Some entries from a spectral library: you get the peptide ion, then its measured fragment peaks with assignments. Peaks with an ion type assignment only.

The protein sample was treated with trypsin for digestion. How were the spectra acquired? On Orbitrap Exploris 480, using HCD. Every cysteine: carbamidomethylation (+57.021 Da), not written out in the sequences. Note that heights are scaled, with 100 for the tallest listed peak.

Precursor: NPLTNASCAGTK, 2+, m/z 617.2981
-----
mass 129.102 | h 49 | assignment y1-H2O
mass 130.086 | h 14 | assignment y1-NH3
mass 147.113 | h 23 | assignment y1
mass 183.148 | h 19 | assignment PL-CO internal
mass 184.109 | h 11 | assignment a2
mass 195.076 | h 15 | assignment b2-NH3
mass 211.145 | h 11 | assignment PL internal
mass 212.104 | h 27 | assignment b2
mass 248.160 | h 15 | assignment y2
mass 305.182 | h 12 | assignment y3
mass 307.174 | h 15 | assignment b3-H2O
mass 308.162 | h 37 | assignment b3-NH3
mass 325.185 | h 26 | assignment b3
mass 376.218 | h 12 | assignment y4
mass 536.248 | h 13 | assignment y5
mass 551.262 | h 10 | assignment y11-H2O^2
mass 560.277 | h 13 | assignment y11^2
mass 623.285 | h 30 | assignment y6
mass 694.319 | h 35 | assignment y7
mass 808.365 | h 52 | assignment y8
mass 892.382 | h 10 | assignment y9-NH3
mass 909.409 | h 100 | assignment y9
mass 1022.500 | h 32 | assignment y10
-----
Confidence: 99%

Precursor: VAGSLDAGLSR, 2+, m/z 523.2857
-----
mass 143.118 | h 68 | assignment a2
mass 171.113 | h 46 | assignment b2
mass 175.119 | h 74 | assignment y1
mass 228.136 | h 15 | assignment b3
mass 432.256 | h 17 | assignment y4
mass 503.291 | h 40 | assignment y5
mass 618.318 | h 40 | assignment y6
mass 731.400 | h 31 | assignment y7
mass 818.432 | h 21 | assignment y8
mass 875.457 | h 100 | assignment y9
mass 946.489 | h 38 | assignment y10
-----
Confidence: 99%

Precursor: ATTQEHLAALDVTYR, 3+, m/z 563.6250
-----
mass 136.075 | h 90 | assignment immonium Y
mass 145.097 | h 37 | assignment a2
mass 158.092 | h 19 | assignment y1-NH3
mass 173.092 | h 35 | assignment b2
mass 175.119 | h 100 | assignment y1
mass 538.296 | h 28 | assignment y4
mass 653.324 | h 36 | assignment y5
mass 758.886 | h 22 | assignment y13^2
mass 837.442 | h 20 | assignment y7
mass 908.475 | h 44 | assignment y8
mass 1021.560 | h 22 | assignment y9
-----
Confidence: 99%

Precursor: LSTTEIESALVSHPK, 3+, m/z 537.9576
-----
mass 129.102 | h 100 | assignment y1-H2O
mass 130.086 | h 25 | assignment y1-NH3
mass 147.113 | h 44 | assignment y1
mass 173.128 | h 55 | assignment a2
mass 201.122 | h 58 | assignment b2
mass 244.165 | h 34 | assignment y2
mass 468.257 | h 25 | assignment y4
mass 567.325 | h 41 | assignment y5
mass 680.406 | h 26 | assignment y6
mass 838.471 | h 35 | assignment y8
-----
Confidence: 99%